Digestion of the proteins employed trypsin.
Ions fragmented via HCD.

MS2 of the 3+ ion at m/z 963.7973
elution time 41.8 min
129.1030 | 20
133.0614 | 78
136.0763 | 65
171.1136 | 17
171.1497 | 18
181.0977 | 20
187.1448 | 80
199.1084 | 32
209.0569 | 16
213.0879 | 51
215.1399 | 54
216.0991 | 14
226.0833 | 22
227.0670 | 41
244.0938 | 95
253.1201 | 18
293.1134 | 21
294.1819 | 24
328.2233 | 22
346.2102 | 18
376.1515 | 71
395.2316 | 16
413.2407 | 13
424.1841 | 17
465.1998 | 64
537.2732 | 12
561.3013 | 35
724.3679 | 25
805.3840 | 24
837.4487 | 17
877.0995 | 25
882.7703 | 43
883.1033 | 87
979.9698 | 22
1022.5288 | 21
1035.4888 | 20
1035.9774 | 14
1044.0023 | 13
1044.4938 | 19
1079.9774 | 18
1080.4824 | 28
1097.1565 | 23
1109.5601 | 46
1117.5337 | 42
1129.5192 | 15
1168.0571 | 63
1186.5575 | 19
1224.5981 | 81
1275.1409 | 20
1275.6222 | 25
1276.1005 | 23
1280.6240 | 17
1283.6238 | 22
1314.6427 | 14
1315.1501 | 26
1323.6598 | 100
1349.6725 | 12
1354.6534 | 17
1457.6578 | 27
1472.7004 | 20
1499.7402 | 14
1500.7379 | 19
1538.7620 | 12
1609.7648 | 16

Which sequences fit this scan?
DQPTLTFQSVYHFTN[Deamidated]SGQLYSQAQK, probability 0.99

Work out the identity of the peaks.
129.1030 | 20 [y1-H2O+]
133.0614 | 78 [unassigned]
136.0763 | 65 [Y immonium]
171.1136 | 17 [int PT-CO]
171.1497 | 18 [unassigned]
181.0977 | 20 [int PT-H2O]
187.1448 | 80 [int TL-CO]
199.1084 | 32 [int PT]
209.0569 | 16 [unassigned]
213.0879 | 51 [unassigned]
215.1399 | 54 [int TL]
216.0991 | 14 [a2+]
226.0833 | 22 [b2-H2O+]
227.0670 | 41 [b2-NH3+]
244.0938 | 95 [b2+]
253.1201 | 18 [unassigned]
293.1134 | 21 [unassigned]
294.1819 | 24 [unassigned]
328.2233 | 22 [unassigned]
346.2102 | 18 [y3+]
376.1515 | 71 [unassigned]
395.2316 | 16 [unassigned]
413.2407 | 13 [int PTLT]
424.1841 | 17 [b4-H2O+]
465.1998 | 64 [unassigned]
537.2732 | 12 [b5-H2O+]
561.3013 | 35 [y5+]
724.3679 | 25 [y6+]
805.3840 | 24 [y14++]
837.4487 | 17 [y7+]
877.0995 | 25 [unassigned]
882.7703 | 43 [y23+++]
883.1033 | 87 [y23+++ 13C]
979.9698 | 22 [y17++]
1022.5288 | 21 [y9+]
1035.4888 | 20 [y18-NH3++]
1035.9774 | 14 [unassigned]
1044.0023 | 13 [y18++]
1044.4938 | 19 [unassigned]
1079.9774 | 18 [unassigned]
1080.4824 | 28 [unassigned]
1097.1565 | 23 [unassigned]
1109.5601 | 46 [y10+]
1117.5337 | 42 [unassigned]
1129.5192 | 15 [unassigned]
1168.0571 | 63 [y20++]
1186.5575 | 19 [unassigned]
1224.5981 | 81 [y11+]
1275.1409 | 20 [y22++]
1275.6222 | 25 [unassigned]
1276.1005 | 23 [unassigned]
1280.6240 | 17 [b11+]
1283.6238 | 22 [unassigned]
1314.6427 | 14 [y23-H2O++]
1315.1501 | 26 [y23-NH3++]
1323.6598 | 100 [y23++]
1349.6725 | 12 [unassigned]
1354.6534 | 17 [unassigned]
1457.6578 | 27 [unassigned]
1472.7004 | 20 [y13+]
1499.7402 | 14 [unassigned]
1500.7379 | 19 [unassigned]
1538.7620 | 12 [unassigned]
1609.7648 | 16 [y14+]